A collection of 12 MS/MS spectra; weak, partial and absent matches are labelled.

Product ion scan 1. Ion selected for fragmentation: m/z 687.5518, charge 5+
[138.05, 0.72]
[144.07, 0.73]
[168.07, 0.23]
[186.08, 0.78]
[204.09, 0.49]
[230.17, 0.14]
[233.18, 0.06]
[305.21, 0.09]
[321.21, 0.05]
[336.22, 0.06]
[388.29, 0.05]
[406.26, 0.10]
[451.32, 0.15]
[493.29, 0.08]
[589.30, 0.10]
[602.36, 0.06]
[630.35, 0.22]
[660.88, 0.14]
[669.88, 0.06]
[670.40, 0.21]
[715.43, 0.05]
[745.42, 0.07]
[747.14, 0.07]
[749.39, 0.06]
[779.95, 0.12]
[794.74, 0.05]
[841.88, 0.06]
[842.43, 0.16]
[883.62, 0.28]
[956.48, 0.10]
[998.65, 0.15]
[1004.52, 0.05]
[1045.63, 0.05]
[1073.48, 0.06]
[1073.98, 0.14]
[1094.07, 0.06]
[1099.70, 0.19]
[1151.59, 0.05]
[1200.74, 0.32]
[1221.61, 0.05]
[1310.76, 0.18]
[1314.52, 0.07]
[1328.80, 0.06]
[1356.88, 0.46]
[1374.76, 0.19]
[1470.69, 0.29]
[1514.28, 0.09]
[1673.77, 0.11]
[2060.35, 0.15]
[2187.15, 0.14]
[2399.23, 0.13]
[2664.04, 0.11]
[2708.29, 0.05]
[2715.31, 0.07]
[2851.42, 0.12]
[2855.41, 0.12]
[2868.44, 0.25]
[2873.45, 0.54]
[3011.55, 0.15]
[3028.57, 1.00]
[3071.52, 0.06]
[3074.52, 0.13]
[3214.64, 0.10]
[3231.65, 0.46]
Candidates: unknown
Precursor neutral mass: 3432.723 Da

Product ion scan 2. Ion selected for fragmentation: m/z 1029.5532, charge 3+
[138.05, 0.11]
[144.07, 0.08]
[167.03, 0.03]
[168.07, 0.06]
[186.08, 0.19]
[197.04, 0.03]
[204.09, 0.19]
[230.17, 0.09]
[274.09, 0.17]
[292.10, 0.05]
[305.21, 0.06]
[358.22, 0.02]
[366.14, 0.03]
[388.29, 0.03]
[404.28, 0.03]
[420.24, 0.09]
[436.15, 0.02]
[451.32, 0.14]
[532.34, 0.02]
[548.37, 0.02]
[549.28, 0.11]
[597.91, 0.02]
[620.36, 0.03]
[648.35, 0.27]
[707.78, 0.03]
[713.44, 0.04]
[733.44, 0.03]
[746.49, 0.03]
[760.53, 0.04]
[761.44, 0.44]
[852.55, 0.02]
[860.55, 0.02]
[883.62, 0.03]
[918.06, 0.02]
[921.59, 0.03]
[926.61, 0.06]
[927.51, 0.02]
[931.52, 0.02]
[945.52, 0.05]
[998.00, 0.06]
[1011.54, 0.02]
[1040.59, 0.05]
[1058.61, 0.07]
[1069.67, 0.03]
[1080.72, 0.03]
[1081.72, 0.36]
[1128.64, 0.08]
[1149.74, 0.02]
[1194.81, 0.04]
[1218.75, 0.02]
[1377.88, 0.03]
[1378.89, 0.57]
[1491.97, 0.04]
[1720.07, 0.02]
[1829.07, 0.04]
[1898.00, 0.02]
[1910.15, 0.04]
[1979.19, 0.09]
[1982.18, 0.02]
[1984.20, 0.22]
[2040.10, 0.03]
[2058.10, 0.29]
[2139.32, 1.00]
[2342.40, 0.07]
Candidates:
* (tmtpro)-DEVIPSLPTK(tmtpro)K(tmtpro) with O-linked sugar of composition HexNAc1Hex1NeuAc2 (+947.323 Da); the site is not settled - fairly high
Precursor neutral mass: 3085.638 Da
Fragment annotation:
m/z 451.32: y1
m/z 883.62: y2
m/z 1081.72: y4
m/z 1194.81: y5
m/z 597.91: y5^2
m/z 1378.89: y7
m/z 1491.97: y8
m/z 746.49: y8^2
m/z 1720.07: y10
m/z 860.55: y10^2
m/z 420.24: b1
m/z 549.28: b2
m/z 648.35: b3
m/z 761.44: b4
m/z 945.52: b6
m/z 1058.61: b7
m/z 927.51: b6-H2O
m/z 1040.59: b7-H2O
m/z 620.36: a3
m/z 733.44: a4
m/z 138.05: oxonium HexNAc fragment
m/z 144.07: oxonium HexNAc fragment
m/z 168.07: oxonium HexNAc-2H2O
m/z 186.08: oxonium HexNAc-H2O
m/z 204.09: oxonium HexNAc
m/z 274.09: oxonium NeuAc-H2O
m/z 292.10: oxonium NeuAc
m/z 366.14: oxonium HexHexNAc
m/z 2139.32: Y0
m/z 2342.40: Y1
m/z 305.21: whole tag

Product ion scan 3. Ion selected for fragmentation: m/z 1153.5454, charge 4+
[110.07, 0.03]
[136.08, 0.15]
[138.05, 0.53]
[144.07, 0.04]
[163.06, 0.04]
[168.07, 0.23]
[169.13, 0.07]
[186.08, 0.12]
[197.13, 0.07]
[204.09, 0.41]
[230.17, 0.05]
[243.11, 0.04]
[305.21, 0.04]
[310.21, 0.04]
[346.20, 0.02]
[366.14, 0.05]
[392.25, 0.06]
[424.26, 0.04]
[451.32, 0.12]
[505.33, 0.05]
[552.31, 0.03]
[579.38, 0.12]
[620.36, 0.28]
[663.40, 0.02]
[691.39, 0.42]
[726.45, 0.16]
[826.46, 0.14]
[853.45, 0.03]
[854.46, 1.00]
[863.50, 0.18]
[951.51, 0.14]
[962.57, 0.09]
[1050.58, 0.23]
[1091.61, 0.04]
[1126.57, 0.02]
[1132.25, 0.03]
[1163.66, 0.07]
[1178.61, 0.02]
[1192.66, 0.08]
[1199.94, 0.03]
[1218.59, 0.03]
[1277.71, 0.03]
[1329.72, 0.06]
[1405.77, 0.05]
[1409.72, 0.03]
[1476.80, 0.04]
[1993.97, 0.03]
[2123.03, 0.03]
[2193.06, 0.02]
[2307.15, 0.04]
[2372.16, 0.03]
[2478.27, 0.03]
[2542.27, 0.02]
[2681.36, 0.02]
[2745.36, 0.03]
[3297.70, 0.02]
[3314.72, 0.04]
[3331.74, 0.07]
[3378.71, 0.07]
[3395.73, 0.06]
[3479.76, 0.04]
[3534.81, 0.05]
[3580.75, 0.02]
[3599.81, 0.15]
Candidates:
* (tmtpro)-SLDAYPVLNQAQAM(ox)EN(HexNAc2Hex5)HTEVHFQK(tmtpro) - fairly high
Mods: a TMTpro tag on the N-terminus, oxidation on M14, an N-glycan of composition HexNAc2Hex5 on N16 and a TMTpro tag on K24
Calculated mass: 4610.1501 Da
Explained intensity: 84%
Cleavages seen: 19 of 23
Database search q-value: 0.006
Protein's organism: Mus musculus
Precursor neutral mass: 4610.152 Da
Fragment annotation:
m/z 451.32: y1
m/z 579.38: y2
m/z 726.45: y3
m/z 863.50: y4
m/z 962.57: y5
m/z 1091.61: y6
m/z 1192.66: y7
m/z 1329.72: y8
m/z 392.25: b1
m/z 505.33: b2
m/z 620.36: b3
m/z 691.39: b4
m/z 854.46: b5
m/z 951.51: b6
m/z 1050.58: b7
m/z 1163.66: b8
m/z 1277.71: b9
m/z 1405.77: b10
m/z 1476.80: b11
m/z 663.40: a4
m/z 826.46: a5
m/z 138.05: oxonium HexNAc fragment
m/z 144.07: oxonium HexNAc fragment
m/z 168.07: oxonium HexNAc-2H2O
m/z 186.08: oxonium HexNAc-H2O
m/z 204.09: oxonium HexNAc
m/z 366.14: oxonium HexHexNAc
m/z 1132.25: Y0^3
m/z 1199.94: Y1^3
m/z 169.13: internal PV-CO
m/z 197.13: internal PV
m/z 243.11: internal NQ
m/z 310.21: internal PVL
m/z 424.26: internal PVLN
m/z 552.31: internal PVLNQ
m/z 110.07: imm H
m/z 136.08: imm Y
m/z 305.21: whole tag

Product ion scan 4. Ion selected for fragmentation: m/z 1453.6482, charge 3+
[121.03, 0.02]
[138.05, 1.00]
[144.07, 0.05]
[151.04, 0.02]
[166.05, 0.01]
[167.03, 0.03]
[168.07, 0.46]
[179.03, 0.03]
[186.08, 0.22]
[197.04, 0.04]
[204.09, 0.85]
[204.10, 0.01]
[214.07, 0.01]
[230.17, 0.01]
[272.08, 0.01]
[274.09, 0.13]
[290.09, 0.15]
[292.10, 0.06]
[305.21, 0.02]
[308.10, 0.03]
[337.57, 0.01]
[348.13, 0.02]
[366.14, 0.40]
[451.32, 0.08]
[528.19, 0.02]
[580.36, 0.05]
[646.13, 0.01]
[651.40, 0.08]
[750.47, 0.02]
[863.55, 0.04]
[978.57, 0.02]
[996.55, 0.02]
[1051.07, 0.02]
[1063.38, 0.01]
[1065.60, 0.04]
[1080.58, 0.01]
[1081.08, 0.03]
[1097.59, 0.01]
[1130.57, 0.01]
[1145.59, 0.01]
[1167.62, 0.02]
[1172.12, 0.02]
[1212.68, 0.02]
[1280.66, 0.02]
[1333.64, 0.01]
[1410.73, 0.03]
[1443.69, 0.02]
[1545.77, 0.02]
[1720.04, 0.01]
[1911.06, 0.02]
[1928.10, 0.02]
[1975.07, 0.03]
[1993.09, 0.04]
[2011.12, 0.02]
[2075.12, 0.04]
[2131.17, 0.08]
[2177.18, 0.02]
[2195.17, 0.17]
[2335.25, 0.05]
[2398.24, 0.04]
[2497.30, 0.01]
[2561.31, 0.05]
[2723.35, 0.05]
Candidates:
* (tmtpro)-NM(ox)TLFSDLVAEK(tmtpro) with an N-glycan of about 2367 Da, composition not settled - fairly high
Precursor neutral mass: 4357.923 Da
Fragment annotation:
m/z 451.32: y1
m/z 580.36: y2
m/z 651.40: y3
m/z 750.47: y4
m/z 863.55: y5
m/z 978.57: y6
m/z 1065.60: y7
m/z 1212.68: y8
m/z 138.05: oxonium HexNAc fragment
m/z 144.07: oxonium HexNAc fragment
m/z 168.07: oxonium HexNAc-2H2O
m/z 186.08: oxonium HexNAc-H2O
m/z 204.09: oxonium HexNAc
m/z 274.09: oxonium NeuAc-H2O
m/z 292.10: oxonium NeuAc
m/z 366.14: oxonium HexHexNAc
m/z 528.19: oxonium Hex2HexNAc
m/z 996.55: Y0^2
m/z 1280.66: Y3^2
m/z 2195.17: Y1
m/z 2398.24: Y2
m/z 305.21: whole tag

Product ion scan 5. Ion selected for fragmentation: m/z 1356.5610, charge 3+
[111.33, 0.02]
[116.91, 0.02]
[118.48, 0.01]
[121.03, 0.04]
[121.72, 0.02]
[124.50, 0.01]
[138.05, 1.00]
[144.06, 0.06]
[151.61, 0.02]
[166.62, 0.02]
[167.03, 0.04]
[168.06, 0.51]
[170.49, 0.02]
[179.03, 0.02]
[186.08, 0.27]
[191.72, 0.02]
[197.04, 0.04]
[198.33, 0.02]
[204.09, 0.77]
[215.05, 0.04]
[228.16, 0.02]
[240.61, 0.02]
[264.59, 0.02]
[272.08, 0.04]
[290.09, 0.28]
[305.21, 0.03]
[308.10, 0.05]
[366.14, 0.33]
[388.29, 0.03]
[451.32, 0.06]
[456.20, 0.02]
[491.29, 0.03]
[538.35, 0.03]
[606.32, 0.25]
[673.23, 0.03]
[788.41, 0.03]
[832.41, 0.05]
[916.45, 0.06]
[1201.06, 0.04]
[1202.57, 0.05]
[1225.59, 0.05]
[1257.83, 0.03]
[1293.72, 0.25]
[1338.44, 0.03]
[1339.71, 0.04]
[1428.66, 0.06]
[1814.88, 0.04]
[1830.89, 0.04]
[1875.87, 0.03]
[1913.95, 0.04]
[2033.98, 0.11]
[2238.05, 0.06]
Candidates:
* [+304.2071]-WDPEPN[+2236.7623]C[+45.9877]TSK[+304.2071] - fairly high
Protein's organism: Mus musculus
Precursor neutral mass: 4066.661 Da
Fragment annotation:
m/z 451.32: y1
m/z 538.35: y2
m/z 1225.59: y8
m/z 491.29: b1
m/z 606.32: b2
m/z 832.41: b4
m/z 138.05: oxonium HexNAc fragment
m/z 144.06: oxonium HexNAc fragment
m/z 168.06: oxonium HexNAc-2H2O
m/z 186.08: oxonium HexNAc-H2O
m/z 204.09: oxonium HexNAc
m/z 290.09: oxonium NeuGc-H2O
m/z 308.10: oxonium NeuGc
m/z 366.14: oxonium HexHexNAc
m/z 1830.89: Y0
m/z 2033.98: Y1
m/z 305.21: whole tag

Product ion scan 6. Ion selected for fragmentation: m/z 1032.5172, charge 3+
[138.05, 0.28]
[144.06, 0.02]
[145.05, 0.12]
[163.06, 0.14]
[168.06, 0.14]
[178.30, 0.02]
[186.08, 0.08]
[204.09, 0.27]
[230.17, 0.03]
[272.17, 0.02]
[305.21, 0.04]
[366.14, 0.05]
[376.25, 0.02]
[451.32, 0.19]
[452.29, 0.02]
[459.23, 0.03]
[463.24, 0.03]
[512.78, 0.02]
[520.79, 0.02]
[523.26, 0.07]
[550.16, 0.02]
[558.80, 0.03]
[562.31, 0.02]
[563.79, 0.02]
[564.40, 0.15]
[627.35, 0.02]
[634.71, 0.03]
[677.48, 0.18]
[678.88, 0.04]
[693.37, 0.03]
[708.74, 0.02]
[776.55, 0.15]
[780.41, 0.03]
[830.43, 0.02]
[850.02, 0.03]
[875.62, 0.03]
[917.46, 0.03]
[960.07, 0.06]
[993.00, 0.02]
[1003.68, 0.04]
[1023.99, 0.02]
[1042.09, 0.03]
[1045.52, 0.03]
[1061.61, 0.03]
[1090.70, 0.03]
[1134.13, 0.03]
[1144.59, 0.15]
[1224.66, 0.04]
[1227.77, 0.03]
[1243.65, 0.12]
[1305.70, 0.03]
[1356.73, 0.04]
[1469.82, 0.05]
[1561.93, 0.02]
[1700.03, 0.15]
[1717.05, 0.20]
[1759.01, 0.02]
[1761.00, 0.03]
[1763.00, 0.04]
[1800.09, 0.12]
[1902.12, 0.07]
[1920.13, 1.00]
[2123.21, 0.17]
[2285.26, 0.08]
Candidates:
* (tmtpro)-AN(HexNAc2Hex6)HSGAVVLLK(tmtpro) - fairly high
Mods: a TMTpro tag on the N-terminus, an N-glycan of composition HexNAc2Hex6 on N2 and a TMTpro tag on K11
Calculated mass: 3094.5300 Da
Explained intensity: 63%
Cleavages seen: 9 of 10
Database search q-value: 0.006
Protein's organism: Mus musculus
Precursor neutral mass: 3094.530 Da
Fragment annotation:
m/z 451.32: y1
m/z 564.40: y2
m/z 677.48: y3
m/z 776.55: y4
m/z 875.62: y5
m/z 1003.68: y7
m/z 1090.70: y8
m/z 1227.77: y9
m/z 376.25: b1
m/z 627.35: b3
m/z 520.79: b8^2
m/z 138.05: oxonium HexNAc fragment
m/z 144.06: oxonium HexNAc fragment
m/z 168.06: oxonium HexNAc-2H2O
m/z 186.08: oxonium HexNAc-H2O
m/z 204.09: oxonium HexNAc
m/z 366.14: oxonium HexHexNAc
m/z 1717.05: Y0
m/z 1920.13: Y1
m/z 2123.21: Y2
m/z 2285.26: Y3
m/z 305.21: whole tag

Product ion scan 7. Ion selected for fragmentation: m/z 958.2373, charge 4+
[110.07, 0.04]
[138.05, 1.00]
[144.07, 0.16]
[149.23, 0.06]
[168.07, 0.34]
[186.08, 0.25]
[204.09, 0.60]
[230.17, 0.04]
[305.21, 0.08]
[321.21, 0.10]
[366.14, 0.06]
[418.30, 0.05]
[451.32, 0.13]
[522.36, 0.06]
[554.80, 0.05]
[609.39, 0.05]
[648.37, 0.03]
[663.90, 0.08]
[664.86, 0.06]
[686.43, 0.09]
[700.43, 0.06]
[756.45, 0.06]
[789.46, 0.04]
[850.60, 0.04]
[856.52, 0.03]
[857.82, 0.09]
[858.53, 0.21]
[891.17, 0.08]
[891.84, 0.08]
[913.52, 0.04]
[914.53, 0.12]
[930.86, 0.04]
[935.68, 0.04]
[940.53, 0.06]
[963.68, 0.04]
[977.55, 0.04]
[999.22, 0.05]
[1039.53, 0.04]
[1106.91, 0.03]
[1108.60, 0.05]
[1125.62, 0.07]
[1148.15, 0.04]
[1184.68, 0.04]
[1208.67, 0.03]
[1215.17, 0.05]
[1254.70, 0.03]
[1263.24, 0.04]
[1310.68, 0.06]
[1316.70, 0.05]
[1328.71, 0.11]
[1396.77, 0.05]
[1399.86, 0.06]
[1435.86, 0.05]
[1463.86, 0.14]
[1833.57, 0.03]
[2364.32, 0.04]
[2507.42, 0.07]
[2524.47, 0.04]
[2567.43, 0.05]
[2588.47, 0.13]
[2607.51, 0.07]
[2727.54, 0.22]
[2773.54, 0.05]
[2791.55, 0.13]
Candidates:
* (tmtpro)-IK(tmtpro)IM(ox)ESHPNGTFSAK(tmtpro) carrying about 1241 Da of N-glycan of unsettled composition - fairly high
Precursor neutral mass: 3828.920 Da
Fragment annotation:
m/z 451.32: y1
m/z 522.36: y2
m/z 609.39: y3
m/z 756.45: y4
m/z 914.53: y6
m/z 1125.62: y8
m/z 418.30: b1
m/z 850.60: b2
m/z 963.68: b3
m/z 663.90: b6^2
m/z 1463.86: b7
m/z 1108.60: y8-NH3
m/z 554.80: y8-NH3^2
m/z 1399.86: b7-CH4SO
m/z 935.68: a3
m/z 1435.86: a7
m/z 138.05: oxonium HexNAc fragment
m/z 144.07: oxonium HexNAc fragment
m/z 168.07: oxonium HexNAc-2H2O
m/z 186.08: oxonium HexNAc-H2O
m/z 204.09: oxonium HexNAc
m/z 366.14: oxonium HexHexNAc
m/z 1106.91: Y4^3
m/z 2588.47: Y0
m/z 2791.55: Y1
m/z 110.07: imm H
m/z 305.21: whole tag

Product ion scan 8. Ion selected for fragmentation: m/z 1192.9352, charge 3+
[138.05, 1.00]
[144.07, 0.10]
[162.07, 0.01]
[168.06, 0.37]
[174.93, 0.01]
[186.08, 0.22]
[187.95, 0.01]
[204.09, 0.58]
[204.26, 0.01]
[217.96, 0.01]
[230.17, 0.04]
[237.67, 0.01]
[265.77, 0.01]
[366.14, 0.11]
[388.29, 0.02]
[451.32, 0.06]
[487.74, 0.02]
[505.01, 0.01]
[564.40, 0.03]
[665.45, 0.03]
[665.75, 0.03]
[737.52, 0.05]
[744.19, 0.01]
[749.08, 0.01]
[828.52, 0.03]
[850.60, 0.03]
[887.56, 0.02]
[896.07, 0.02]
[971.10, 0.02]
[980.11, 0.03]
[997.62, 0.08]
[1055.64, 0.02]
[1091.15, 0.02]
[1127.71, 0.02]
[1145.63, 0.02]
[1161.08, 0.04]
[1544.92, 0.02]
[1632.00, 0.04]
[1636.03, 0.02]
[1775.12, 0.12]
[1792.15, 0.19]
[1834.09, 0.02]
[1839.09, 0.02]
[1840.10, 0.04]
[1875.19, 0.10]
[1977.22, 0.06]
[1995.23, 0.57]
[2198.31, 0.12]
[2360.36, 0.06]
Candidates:
* (tmtpro)-K(tmtpro)LN(HexNAc4Hex6)YTLK(tmtpro) - fairly high
Mods: a TMTpro tag on the N-terminus, a TMTpro tag on K1, an N-glycan of composition HexNAc4Hex6 on N3 and a TMTpro tag on K7
Calculated mass: 3575.7784 Da
Explained intensity: 81%
Cleavages seen: 6 of 6
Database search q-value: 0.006
Protein's organism: Mus musculus
Precursor neutral mass: 3575.784 Da
Fragment annotation:
m/z 451.32: y1
m/z 564.40: y2
m/z 665.45: y3
m/z 828.52: y4
m/z 1055.64: y6
m/z 737.52: b1
m/z 850.60: b2
m/z 1127.71: b4
m/z 138.05: oxonium HexNAc fragment
m/z 144.07: oxonium HexNAc fragment
m/z 168.06: oxonium HexNAc-2H2O
m/z 186.08: oxonium HexNAc-H2O
m/z 204.09: oxonium HexNAc
m/z 366.14: oxonium HexHexNAc
m/z 665.75: Y1^3
m/z 1792.15: Y0
m/z 1995.23: Y1
m/z 2198.31: Y2
m/z 2360.36: Y3

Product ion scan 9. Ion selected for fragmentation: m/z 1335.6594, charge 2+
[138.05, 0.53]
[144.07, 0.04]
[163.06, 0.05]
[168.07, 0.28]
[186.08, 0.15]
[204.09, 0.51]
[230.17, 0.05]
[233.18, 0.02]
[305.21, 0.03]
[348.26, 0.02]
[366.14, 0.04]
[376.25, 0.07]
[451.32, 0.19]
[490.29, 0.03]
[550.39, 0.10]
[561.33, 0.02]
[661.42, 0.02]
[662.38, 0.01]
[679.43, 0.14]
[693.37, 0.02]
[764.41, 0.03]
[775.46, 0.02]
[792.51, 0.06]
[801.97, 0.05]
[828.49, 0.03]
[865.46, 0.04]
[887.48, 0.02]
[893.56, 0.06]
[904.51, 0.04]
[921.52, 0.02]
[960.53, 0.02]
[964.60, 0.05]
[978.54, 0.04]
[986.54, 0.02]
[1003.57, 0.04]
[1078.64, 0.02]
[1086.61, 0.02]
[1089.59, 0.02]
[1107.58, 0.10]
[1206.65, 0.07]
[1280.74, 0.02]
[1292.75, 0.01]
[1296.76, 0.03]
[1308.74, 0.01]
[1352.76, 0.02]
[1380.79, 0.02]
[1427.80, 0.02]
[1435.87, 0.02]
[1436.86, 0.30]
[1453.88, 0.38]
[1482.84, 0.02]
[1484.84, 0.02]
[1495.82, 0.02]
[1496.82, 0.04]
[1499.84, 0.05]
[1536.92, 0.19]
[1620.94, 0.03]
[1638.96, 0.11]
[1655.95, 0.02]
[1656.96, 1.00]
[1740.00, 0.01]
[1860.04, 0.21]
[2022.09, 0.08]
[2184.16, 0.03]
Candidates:
* (tmtpro)-AN(HexNAc2Hex5)ATIEVK(tmtpro) - fairly high
Mods: a TMTpro tag on the N-terminus, an N-glycan of composition HexNAc2Hex5 on N2 and a TMTpro tag on K8
Calculated mass: 2669.3026 Da
Explained intensity: 73%
Cleavages seen: 7 of 7
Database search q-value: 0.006
Protein's organism: Mus musculus
Precursor neutral mass: 2669.304 Da
Fragment annotation:
m/z 451.32: y1
m/z 550.39: y2
m/z 679.43: y3
m/z 792.51: y4
m/z 893.56: y5
m/z 964.60: y6
m/z 1078.64: y7
m/z 376.25: b1
m/z 490.29: b2
m/z 561.33: b3
m/z 662.38: b4
m/z 775.46: b5
m/z 904.51: b6
m/z 1003.57: b7
m/z 661.42: y3-H2O
m/z 887.48: b6-NH3
m/z 986.54: b7-NH3
m/z 348.26: a1
m/z 138.05: oxonium HexNAc fragment
m/z 144.07: oxonium HexNAc fragment
m/z 168.07: oxonium HexNAc-2H2O
m/z 186.08: oxonium HexNAc-H2O
m/z 204.09: oxonium HexNAc
m/z 366.14: oxonium HexHexNAc
m/z 1453.88: Y0
m/z 1656.96: Y1
m/z 1860.04: Y2
m/z 2022.09: Y3
m/z 2184.16: Y4
m/z 305.21: whole tag

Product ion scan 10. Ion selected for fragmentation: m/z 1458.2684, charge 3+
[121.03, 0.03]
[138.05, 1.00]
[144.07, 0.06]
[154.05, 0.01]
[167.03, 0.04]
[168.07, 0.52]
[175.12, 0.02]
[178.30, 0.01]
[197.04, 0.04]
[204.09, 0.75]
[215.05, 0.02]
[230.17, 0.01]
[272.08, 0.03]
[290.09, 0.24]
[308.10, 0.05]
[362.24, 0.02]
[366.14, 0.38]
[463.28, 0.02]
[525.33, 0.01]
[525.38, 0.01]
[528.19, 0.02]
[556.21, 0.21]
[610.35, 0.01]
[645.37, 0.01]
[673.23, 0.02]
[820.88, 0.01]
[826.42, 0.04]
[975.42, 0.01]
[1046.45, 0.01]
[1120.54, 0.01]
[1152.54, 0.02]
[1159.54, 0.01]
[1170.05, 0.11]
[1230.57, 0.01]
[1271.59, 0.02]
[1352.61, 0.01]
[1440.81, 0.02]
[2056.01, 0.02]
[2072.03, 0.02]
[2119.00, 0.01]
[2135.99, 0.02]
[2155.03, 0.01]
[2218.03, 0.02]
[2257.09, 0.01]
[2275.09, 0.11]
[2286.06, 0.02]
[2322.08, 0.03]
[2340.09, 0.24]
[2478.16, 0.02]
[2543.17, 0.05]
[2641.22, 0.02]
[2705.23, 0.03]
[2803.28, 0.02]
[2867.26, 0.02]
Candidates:
* [+304.2071]-GTFTDC[+45.9877]ALAN[+2236.7623]M[+15.9949]TQQIR - fairly high
Protein's organism: Mus musculus
Precursor neutral mass: 4371.783 Da
Fragment annotation:
m/z 175.12: y1
m/z 645.37: y5
m/z 362.24: b1
m/z 463.28: b2
m/z 610.35: b3
m/z 826.42: b5
m/z 975.42: b6
m/z 1046.45: b7
m/z 1159.54: b8
m/z 1230.57: b9
m/z 138.05: oxonium HexNAc fragment
m/z 144.07: oxonium HexNAc fragment
m/z 168.07: oxonium HexNAc-2H2O
m/z 204.09: oxonium HexNAc
m/z 290.09: oxonium NeuGc-H2O
m/z 308.10: oxonium NeuGc
m/z 366.14: oxonium HexHexNAc
m/z 528.19: oxonium Hex2HexNAc
m/z 1170.05: Y1^2
m/z 1271.59: Y2^2
m/z 1352.61: Y3^2
m/z 2135.99: Y0

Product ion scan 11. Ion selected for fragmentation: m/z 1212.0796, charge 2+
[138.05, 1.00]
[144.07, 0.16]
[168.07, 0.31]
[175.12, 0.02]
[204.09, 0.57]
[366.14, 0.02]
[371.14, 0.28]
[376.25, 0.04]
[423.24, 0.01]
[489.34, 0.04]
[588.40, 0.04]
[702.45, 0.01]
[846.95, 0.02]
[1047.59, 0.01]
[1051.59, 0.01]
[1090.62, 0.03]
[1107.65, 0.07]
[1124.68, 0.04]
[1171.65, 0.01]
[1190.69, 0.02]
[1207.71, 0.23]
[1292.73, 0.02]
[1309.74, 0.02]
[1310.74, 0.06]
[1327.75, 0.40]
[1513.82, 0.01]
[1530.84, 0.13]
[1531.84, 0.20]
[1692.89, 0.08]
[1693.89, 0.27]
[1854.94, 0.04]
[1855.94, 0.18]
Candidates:
* (tmtpro)-ALVN(HexNAc4Hex3)FTR - fairly high
Mods: a TMTpro tag on the N-terminus and an N-glycan of composition HexNAc4Hex3 on N4
Calculated mass: 2422.1434 Da
Explained intensity: 72%
Cleavages seen: 5 of 6
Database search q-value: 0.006
Protein's organism: Mus musculus
Precursor neutral mass: 2422.145 Da
Fragment annotation:
m/z 175.12: y1
m/z 423.24: y3
m/z 376.25: b1
m/z 489.34: b2
m/z 588.40: b3
m/z 702.45: b4
m/z 138.05: oxonium HexNAc fragment
m/z 144.07: oxonium HexNAc fragment
m/z 168.07: oxonium HexNAc-2H2O
m/z 204.09: oxonium HexNAc
m/z 366.14: oxonium HexHexNAc
m/z 846.95: Y3^2
m/z 1124.68: Y0
m/z 1327.75: Y1
m/z 1530.84: Y2
m/z 1692.89: Y3
m/z 1854.94: Y4
m/z 1531.84: Y2+i

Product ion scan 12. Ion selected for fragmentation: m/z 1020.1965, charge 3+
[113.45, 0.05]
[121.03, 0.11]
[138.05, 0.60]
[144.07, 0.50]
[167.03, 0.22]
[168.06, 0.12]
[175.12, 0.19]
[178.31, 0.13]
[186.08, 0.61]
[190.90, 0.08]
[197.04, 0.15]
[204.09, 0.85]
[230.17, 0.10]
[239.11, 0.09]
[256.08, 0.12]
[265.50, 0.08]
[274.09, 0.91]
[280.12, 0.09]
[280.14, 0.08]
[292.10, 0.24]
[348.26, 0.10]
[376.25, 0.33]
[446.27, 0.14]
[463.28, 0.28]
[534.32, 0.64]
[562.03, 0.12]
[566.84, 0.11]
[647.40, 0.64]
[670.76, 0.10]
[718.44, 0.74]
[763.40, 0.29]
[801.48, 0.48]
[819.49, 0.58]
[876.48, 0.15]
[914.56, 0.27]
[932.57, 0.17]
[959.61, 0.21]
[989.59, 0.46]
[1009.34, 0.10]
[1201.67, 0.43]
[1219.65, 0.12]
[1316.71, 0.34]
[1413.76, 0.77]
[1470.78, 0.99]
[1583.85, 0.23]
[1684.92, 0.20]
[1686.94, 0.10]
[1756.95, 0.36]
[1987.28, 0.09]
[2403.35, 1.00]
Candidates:
* (tmtpro)-ASALATIGPPTELITSEVTAR plus O-linked sugar of composition HexNAc1Hex1NeuAc1 (+656.228 Da), site not determined - fairly high
Precursor neutral mass: 3057.568 Da
Fragment annotation:
m/z 175.12: y1
m/z 446.27: y4
m/z 763.40: y7
m/z 876.48: y8
m/z 1219.65: y11
m/z 1316.71: y12
m/z 1413.76: y13
m/z 1470.78: y14
m/z 1583.85: y15
m/z 1684.92: y16
m/z 376.25: b1
m/z 463.28: b2
m/z 534.32: b3
m/z 647.40: b4
m/z 718.44: b5
m/z 819.49: b6
m/z 932.57: b7
m/z 989.59: b8
m/z 801.48: b6-H2O
m/z 914.56: b7-H2O
m/z 348.26: a1
m/z 138.05: oxonium HexNAc fragment
m/z 144.07: oxonium HexNAc fragment
m/z 168.06: oxonium HexNAc-2H2O
m/z 186.08: oxonium HexNAc-H2O
m/z 204.09: oxonium HexNAc
m/z 274.09: oxonium NeuAc-H2O
m/z 292.10: oxonium NeuAc
m/z 1201.67: Y0^2

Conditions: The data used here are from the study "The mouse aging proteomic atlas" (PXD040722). Sampled organism(s): Mus musculus. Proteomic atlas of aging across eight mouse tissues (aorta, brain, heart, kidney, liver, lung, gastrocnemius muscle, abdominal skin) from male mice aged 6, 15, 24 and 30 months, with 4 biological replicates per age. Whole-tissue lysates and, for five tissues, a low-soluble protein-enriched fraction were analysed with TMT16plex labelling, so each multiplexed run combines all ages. Enzymatic digestion was performed using trypsin. The mass spectrometer used for acquisition was Orbitrap Fusion Lumos.